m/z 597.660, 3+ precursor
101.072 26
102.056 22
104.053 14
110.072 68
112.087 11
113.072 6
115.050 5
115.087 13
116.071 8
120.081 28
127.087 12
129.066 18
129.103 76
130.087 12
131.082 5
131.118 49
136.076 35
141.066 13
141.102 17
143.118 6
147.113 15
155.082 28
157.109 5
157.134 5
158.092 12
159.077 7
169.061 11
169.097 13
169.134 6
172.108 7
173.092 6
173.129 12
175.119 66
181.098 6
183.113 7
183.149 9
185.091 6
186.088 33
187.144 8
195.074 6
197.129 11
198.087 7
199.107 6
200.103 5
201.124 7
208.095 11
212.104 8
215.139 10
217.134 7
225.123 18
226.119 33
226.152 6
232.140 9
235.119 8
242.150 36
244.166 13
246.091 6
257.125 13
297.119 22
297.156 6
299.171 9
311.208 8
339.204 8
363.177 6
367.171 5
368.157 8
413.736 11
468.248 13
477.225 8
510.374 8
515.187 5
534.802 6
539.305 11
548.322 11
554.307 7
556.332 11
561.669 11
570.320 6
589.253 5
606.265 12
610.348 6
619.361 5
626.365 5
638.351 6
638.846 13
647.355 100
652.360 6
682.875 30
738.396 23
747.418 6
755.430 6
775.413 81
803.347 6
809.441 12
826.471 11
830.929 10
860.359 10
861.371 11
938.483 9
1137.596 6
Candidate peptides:
  LQGQAPGALEAGAAPAGRR (99%)
Share of listed intensity explained: 43%
Bond coverage: 10 of 18
Observed mass: 1789.958 Da
Order not fixed by the main ion series: L1-Q2, P6-G7, L9-E10, G12-A14, P15-R18
Explained peaks: {"101.072": "Imm-Q", "102.056": "Imm-E", "112.087": "Imm-R-NH3", "157.109": "y1-H2O", "158.092": "y1-NH3", "175.119": "y1", "200.103": "int(AGA)", "225.123": "b2-NH3", "226.119": "int(APG)", "242.150": "b2", "257.125": "int(GQA)", "297.156": "int(QAP)", "299.171": "b3", "339.204": "int(PGAL)", "413.736": "y9 2+", "468.248": "int(PGALE)", "534.802": "y11 2+", "539.305": "y5-NH3", "556.332": "y5", "570.320": "y12 2+", "610.348": "y6-NH3", "638.351": "y14-H2O 2+", "638.846": "y14-NH3 2+", "647.355": "y14 2+", "682.875": "y15 2+", "738.396": "y8-NH3", "755.430": "y8", "775.413": "y17 2+", "809.441": "y9-NH3", "826.471": "y9", "830.929": "y18-NH3 2+", "938.483": "y10-NH3"}

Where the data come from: Taxon: Homo sapiens. Sample details: material: peripheral blood mononuclear cells; treatment: inflammatory stimulation; extract: nuclear proteins; method: Q Exactive LC-MS/MS. Cleavage enzyme: trypsin. Fragment ions were generated by HCD.